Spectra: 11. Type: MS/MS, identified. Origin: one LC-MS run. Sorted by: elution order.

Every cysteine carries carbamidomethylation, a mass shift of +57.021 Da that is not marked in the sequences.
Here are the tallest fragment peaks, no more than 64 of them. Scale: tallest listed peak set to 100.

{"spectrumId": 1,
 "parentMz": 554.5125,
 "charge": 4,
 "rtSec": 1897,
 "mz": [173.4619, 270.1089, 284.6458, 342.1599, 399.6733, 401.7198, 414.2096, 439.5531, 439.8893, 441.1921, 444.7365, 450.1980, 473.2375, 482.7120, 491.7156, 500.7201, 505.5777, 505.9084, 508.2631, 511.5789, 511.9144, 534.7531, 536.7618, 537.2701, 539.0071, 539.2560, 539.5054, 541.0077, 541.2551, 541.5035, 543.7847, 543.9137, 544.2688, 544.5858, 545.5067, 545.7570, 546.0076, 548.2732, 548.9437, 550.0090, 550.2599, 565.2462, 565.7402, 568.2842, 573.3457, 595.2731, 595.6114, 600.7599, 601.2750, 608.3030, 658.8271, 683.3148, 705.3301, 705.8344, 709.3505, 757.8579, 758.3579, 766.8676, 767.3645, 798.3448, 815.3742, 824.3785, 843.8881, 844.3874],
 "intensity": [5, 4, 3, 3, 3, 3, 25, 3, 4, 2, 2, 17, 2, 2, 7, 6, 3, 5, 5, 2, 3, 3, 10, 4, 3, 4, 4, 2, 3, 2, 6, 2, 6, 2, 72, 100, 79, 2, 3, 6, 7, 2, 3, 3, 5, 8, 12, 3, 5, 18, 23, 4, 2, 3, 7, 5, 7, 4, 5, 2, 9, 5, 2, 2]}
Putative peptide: REQPGDDTTEAPQREAEGTK
Reliability: 0.90
Theoretical neutral mass: 2214.0149 Da | Precursor mass error: +2.7 ppm | Share of listed intensity explained: 38% | Bonds covered: 8 of 19 | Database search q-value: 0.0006
Matched peaks: 270.11 int(PGD); 284.65 b5++; 342.16 b6++; 399.67 b7++; 414.21 b3; 439.55 y12+++; 439.89 y12+++ isotope; 441.19 b8-H2O++; 450.20 b8++; 473.24 y13+++; 491.72 b9-H2O++; 500.72 b9++; 508.26 y9++; 511.58 y14+++; 511.91 y14+++ isotope; 543.78 y10++; 550.01 precursor-H2O++++; 550.26 precursor-NH3++++; 565.25 b10++; 568.28 b5; 600.76 b11++; 601.28 y17+++; 608.30 y11++; 658.83 y12++; 683.31 b6; 709.35 y13++; 757.86 y14-H2O++; 758.36 y14-NH3++; 766.87 y14++; 767.36 y14++ isotope; 798.34 b7; 815.37 y15-H2O++; 824.38 y15++; 843.89 y16-H2O++; 844.39 y16-H2O++ isotope

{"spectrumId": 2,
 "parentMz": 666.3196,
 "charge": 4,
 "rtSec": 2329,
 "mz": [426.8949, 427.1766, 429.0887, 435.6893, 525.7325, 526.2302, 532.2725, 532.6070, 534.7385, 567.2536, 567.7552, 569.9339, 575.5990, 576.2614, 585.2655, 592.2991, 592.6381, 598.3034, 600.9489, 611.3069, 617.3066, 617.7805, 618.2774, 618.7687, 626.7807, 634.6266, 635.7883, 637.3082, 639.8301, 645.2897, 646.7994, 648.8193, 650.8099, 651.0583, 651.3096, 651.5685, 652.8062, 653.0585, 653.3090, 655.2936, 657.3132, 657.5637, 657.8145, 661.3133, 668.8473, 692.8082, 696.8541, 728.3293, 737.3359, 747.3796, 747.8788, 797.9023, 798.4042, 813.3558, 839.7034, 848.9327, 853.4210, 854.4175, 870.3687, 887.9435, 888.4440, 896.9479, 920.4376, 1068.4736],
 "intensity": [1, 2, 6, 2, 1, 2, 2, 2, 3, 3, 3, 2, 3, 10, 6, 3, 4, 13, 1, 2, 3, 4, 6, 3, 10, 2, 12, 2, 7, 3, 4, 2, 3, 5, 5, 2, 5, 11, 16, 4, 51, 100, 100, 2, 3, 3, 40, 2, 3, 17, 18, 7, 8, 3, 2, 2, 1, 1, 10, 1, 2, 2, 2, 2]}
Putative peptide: REPDSNGGGPTTTGGPPAGAEEAQRPR
Reliability: 0.90
Theoretical neutral mass: 2661.2491 Da | Precursor mass error: +0.1 ppm | Share of listed intensity explained: 35% | Bonds covered: 7 of 26 | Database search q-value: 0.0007
Matched peaks: 426.89 y12+++; 427.18 b9-NH3++; 435.69 b9++; 525.73 b11-H2O++; 526.23 b11-NH3++; 532.27 y16+++; 532.61 y16+++ isotope; 534.74 b11++; 567.25 b5-H2O; 576.26 b12-H2O++; 585.27 b5; 598.30 y18+++; 617.31 y19+++; 626.78 b13-H2O++; 635.79 b13++; 639.83 y12++; 655.29 b14-H2O++; 692.81 b15++; 696.85 y14++; 747.38 y15++; 747.88 y15++ isotope; 797.90 y16++; 798.40 y16++ isotope; 813.36 b8; 870.37 b9; 887.94 y18-H2O++; 888.44 y18-NH3++; 896.95 y18++; 1068.47 b11

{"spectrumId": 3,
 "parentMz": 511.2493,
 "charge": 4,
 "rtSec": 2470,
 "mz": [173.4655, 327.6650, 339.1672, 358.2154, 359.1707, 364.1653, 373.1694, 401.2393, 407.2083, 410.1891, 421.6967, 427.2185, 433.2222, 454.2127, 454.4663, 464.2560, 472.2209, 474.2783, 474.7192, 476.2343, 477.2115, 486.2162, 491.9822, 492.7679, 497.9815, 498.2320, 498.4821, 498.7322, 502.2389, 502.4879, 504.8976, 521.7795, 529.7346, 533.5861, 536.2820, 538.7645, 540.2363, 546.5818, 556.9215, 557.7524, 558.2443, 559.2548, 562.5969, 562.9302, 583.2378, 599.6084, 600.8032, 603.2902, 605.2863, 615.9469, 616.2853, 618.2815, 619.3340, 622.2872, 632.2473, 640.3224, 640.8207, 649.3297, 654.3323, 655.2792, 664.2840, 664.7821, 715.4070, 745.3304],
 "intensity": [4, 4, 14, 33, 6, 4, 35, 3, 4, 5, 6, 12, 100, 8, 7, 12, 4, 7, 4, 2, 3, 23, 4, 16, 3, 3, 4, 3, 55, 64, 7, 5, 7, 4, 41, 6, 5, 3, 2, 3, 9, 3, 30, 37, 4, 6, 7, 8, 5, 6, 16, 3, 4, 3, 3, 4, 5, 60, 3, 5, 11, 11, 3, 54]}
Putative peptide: LRDACEPESGPDPSTVRR
Reliability: 0.90
Theoretical neutral mass: 2040.9647 Da | Precursor mass error: +1.7 ppm | Share of listed intensity explained: 56% | Bonds covered: 7 of 17 | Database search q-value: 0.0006
Matched peaks: 358.22 y6++; 364.17 b6-H2O++; 373.17 b6++; 421.70 b7++; 433.22 y12+++; 464.26 y8++; 476.23 y13+++; 477.21 b8-H2O++; 486.22 b8++; 492.77 y9++; 529.73 b9++; 536.28 y10++; 558.24 b10++; 583.24 int(PESGPD); 600.80 y11++; 616.29 b5; 640.32 y12-H2O++; 640.82 y12-NH3++; 649.33 y12++; 655.28 b12-H2O++; 664.28 b12++; 664.78 b12++ isotope; 745.33 b6

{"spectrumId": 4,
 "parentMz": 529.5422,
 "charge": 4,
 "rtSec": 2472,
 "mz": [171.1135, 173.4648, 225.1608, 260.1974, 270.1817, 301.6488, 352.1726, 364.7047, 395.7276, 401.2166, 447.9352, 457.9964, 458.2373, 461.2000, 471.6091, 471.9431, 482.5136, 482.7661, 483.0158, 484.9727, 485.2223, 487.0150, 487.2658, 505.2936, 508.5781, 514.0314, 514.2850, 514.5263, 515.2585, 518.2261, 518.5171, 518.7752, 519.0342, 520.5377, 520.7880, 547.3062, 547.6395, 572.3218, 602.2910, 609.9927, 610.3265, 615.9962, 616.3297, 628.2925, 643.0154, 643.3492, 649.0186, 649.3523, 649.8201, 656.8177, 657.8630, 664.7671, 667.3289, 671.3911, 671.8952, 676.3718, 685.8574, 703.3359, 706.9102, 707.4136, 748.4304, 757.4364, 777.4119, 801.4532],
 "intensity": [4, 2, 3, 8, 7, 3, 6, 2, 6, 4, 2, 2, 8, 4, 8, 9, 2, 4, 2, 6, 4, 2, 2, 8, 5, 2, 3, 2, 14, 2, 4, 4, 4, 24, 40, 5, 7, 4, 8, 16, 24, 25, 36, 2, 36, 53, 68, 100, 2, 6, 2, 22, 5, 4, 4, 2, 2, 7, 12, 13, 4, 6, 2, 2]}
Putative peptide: AVVPPARPRPTQAATSGGPER
Reliability: 0.90
Theoretical neutral mass: 2114.1345 Da | Precursor mass error: +2.5 ppm | Share of listed intensity explained: 54% | Bonds covered: 8 of 20 | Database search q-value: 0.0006
Matched peaks: 171.11 b2; 270.18 b3; 301.65 y6++; 352.17 y7++; 401.22 y3; 447.94 b13+++; 458.24 y4; 471.61 b14+++; 471.94 b14+++ isotope; 487.02 y19++++; 487.27 y19++++ isotope; 505.29 b15+++; 515.26 y5; 572.32 b18+++; 602.29 y6; 616.00 y18+++; 616.33 y18+++ isotope; 649.02 y19+++; 649.35 y19+++ isotope; 671.39 b13++; 671.90 b13++ isotope; 703.34 y7; 706.91 b14++; 707.41 b14++ isotope; 748.43 b15-H2O++; 757.44 b15++

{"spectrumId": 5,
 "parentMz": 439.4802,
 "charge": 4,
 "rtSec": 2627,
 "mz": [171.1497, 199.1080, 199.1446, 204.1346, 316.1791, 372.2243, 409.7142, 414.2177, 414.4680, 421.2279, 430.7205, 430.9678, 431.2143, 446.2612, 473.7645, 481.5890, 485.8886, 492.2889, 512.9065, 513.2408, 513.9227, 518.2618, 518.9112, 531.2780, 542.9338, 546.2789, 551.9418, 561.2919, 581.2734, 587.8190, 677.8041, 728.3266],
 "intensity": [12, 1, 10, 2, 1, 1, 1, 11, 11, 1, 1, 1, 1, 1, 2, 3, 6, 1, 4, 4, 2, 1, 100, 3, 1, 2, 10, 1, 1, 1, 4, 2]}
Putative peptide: TPNGPNIDKKEDLEGK
Reliability: 0.90
Theoretical neutral mass: 1753.8846 Da | Precursor mass error: +4.0 ppm | Share of listed intensity explained: 19% | Bonds covered: 10 of 15 | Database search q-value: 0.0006
Matched peaks: 199.11 b2; 204.13 y2; 316.18 y8+++; 409.71 y7++; 414.22 y15++++; 414.47 y15++++ isotope; 446.26 y4; 473.76 y8++; 481.59 y13+++; 531.28 y9++; 561.29 y5; 581.27 b6; 587.82 y10++

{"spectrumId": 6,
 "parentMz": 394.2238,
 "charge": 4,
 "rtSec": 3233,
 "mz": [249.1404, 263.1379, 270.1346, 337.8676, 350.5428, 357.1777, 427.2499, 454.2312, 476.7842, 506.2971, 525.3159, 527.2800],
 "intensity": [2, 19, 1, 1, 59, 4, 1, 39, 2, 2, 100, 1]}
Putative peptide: LAGDPAPVVNDIHKK
Reliability: 0.90
Theoretical neutral mass: 1572.8624 Da | Precursor mass error: +2.3 ppm | Share of listed intensity explained: 89% | Bonds covered: 5 of 14 | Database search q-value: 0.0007
Matched peaks: 350.54 y9+++; 357.18 b4; 427.25 y7++; 454.23 b5; 476.78 y8++; 525.32 y9++

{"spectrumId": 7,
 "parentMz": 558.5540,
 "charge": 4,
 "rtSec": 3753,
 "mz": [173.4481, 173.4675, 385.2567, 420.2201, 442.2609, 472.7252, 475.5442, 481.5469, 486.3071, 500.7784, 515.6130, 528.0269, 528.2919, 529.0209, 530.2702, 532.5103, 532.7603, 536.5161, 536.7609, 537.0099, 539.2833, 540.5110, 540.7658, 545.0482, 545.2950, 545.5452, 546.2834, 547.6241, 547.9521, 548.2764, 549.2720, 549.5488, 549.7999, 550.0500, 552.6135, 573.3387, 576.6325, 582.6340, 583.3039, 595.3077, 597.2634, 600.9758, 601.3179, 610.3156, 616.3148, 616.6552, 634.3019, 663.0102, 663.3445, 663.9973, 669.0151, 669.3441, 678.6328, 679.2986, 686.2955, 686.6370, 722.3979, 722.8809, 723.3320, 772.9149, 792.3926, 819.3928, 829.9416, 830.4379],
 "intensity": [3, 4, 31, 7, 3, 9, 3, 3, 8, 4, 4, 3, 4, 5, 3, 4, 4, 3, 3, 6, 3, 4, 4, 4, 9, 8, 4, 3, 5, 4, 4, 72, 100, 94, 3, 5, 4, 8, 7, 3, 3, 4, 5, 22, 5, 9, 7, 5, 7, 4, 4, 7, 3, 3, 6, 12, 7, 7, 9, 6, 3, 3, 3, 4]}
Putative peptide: LLVSHGANVNHTTVTNSTPLR
Reliability: 0.90
Theoretical neutral mass: 2230.1818 Da | Precursor mass error: +2.3 ppm | Share of listed intensity explained: 16% | Bonds covered: 7 of 20 | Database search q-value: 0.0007
Matched peaks: 385.26 y3; 486.31 y4; 515.61 b15+++; 545.30 y10++; 573.34 y5; 582.63 b17+++; 616.31 b18+++; 669.02 y19+++; 669.34 y19+++ isotope; 722.40 b14++; 772.91 b15++; 829.94 b16++; 830.44 b16++ isotope

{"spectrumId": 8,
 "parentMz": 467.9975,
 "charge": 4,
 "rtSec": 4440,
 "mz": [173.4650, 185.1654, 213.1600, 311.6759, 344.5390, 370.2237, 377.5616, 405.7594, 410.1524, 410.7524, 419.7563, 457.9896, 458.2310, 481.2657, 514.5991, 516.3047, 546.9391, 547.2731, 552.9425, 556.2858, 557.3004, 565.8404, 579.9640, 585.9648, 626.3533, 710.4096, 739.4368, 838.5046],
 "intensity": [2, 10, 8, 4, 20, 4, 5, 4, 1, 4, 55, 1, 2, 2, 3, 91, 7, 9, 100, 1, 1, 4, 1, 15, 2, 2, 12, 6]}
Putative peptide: IVDLQHTEVPDAYRGR
Reliability: 0.90
Theoretical neutral mass: 1867.9541 Da | Precursor mass error: +3.7 ppm | Share of listed intensity explained: 37% | Bonds covered: 4 of 15 | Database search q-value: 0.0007
Matched peaks: 185.17 a2; 213.16 b2; 311.68 y5++; 514.60 y13+++; 552.94 y14+++; 585.96 y15+++

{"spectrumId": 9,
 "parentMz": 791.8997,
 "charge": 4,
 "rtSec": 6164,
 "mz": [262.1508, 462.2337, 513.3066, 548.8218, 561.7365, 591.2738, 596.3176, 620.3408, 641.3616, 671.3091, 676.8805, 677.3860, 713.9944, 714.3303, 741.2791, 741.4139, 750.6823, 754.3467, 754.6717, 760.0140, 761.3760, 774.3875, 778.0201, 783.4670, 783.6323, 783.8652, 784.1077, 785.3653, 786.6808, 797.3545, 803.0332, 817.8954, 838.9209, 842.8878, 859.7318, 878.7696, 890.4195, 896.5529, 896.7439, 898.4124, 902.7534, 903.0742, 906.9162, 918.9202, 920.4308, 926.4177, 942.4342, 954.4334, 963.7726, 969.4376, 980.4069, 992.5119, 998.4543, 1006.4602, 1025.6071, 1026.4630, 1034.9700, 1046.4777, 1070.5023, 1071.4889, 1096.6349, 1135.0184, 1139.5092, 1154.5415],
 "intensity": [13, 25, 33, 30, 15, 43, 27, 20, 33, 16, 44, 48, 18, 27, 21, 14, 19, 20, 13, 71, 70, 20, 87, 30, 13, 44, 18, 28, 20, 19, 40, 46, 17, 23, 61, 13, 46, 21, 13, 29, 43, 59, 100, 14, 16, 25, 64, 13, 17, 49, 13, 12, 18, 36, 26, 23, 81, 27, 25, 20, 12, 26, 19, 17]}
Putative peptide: IRSIEALLEAGQAQDTQASHAEANQQQTR
Reliability: 0.90
Theoretical neutral mass: 3163.5606 Da | Precursor mass error: +2.9 ppm | Share of listed intensity explained: 40% | Bonds covered: 10 of 28 | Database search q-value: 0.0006
Matched peaks: 513.31 b9++; 548.82 b10++; 641.36 b12++; 671.31 y18+++; 676.88 b13++; 677.39 b13++ isotope; 713.99 y20+++; 714.33 y20+++ isotope; 774.39 y6; 783.47 b7; 785.37 y14++; 842.89 y15++; 896.55 b8; 898.41 y16-NH3++; 906.92 y16++; 942.43 y17++; 1006.46 y18++; 1025.61 b9; 1026.46 y19-NH3++; 1034.97 y19++; 1070.50 y20++; 1096.63 b10; 1135.02 y21++

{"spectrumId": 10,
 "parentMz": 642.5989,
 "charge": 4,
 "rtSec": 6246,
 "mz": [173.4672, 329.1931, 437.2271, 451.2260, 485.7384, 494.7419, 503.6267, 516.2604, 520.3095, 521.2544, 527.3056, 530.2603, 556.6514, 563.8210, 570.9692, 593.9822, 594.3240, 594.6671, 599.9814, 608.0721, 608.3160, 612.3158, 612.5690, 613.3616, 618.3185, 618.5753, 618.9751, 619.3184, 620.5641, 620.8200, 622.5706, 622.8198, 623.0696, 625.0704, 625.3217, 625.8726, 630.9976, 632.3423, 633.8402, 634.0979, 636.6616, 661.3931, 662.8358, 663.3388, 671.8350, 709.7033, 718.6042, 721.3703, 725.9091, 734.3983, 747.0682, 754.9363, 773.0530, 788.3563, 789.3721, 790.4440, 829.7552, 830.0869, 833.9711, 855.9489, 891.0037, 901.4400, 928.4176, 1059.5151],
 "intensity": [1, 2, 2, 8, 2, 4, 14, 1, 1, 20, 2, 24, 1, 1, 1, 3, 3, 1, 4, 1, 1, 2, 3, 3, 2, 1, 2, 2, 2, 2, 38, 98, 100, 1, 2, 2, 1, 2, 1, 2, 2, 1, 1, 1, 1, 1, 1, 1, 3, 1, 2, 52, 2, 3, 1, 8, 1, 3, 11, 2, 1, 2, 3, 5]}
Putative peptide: FRPEEELSAPSVVSCKPLVLGPR
Reliability: 0.90
Theoretical neutral mass: 2566.3577 Da | Precursor mass error: +3.4 ppm | Share of listed intensity explained: 34% | Bonds covered: 8 of 22 | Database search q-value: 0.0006
Matched peaks: 329.19 y3; 451.23 b7++; 485.74 b8-H2O++; 494.74 b8++; 503.63 y14+++; 520.31 y9++; 521.25 b9-H2O++; 527.31 y15+++; 530.26 b9++; 563.82 y10++; 613.36 y11++; 662.84 b12-H2O++; 663.34 b12-H2O++ isotope; 671.84 b12++; 721.37 b13++; 747.07 b20+++; 754.94 y14++; 788.36 b6; 833.97 y16++; 901.44 b7; 1059.52 b9

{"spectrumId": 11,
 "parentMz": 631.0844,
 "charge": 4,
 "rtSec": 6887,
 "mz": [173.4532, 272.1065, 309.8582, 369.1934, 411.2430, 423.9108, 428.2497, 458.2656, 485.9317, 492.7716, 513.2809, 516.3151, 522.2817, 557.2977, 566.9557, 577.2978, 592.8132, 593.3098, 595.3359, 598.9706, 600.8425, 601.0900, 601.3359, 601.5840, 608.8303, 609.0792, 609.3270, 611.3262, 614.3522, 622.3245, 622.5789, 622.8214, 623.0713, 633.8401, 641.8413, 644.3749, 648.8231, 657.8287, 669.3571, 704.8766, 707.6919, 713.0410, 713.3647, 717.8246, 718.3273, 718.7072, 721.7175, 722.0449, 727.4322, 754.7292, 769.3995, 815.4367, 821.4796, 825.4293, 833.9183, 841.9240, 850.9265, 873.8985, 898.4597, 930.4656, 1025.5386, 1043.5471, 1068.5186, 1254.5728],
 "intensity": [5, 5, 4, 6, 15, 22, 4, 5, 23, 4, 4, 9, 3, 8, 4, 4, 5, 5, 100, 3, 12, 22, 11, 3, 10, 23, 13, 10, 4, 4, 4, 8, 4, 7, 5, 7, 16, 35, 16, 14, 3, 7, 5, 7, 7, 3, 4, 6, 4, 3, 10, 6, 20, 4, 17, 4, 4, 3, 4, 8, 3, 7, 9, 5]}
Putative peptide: AKLEATLQEEAAIQQEHLEELK
Reliability: 0.90
Theoretical neutral mass: 2520.3071 Da | Precursor mass error: +0.5 ppm | Share of listed intensity explained: 18% | Bonds covered: 9 of 21 | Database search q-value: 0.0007
Matched peaks: 428.25 b8++; 492.77 b9++; 557.30 b10++; 577.30 y9++; 592.81 b11++; 593.31 b11++ isotope; 598.97 y15+++; 614.35 b6; 633.84 y10++; 669.36 y11++; 704.88 y12++; 727.43 b7; 769.40 y13++; 833.92 y14++; 1025.54 y8

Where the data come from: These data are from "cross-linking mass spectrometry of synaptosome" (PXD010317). The analysed material came from Mus musculus. Cross-linking mass spectrometry with the MS-cleavable cross-linker DSSO was used to map protein-protein interactions and complex architecture in synaptosome and microsome fractions from mouse hippocampus and cerebellum. Each preparation was fractionated by strong cation exchange and the later, higher-charged fractions were analysed by LC-MS. Experimental condition: run type: fraction series; strain: C57BL/6; material: cerebellum; extract: synaptosome fraction; treatment: DSSO cross-linking; fraction: SCX fraction 18. Cleavage enzyme: trypsin. Instrument: LTQ Orbitrap Elite, CID.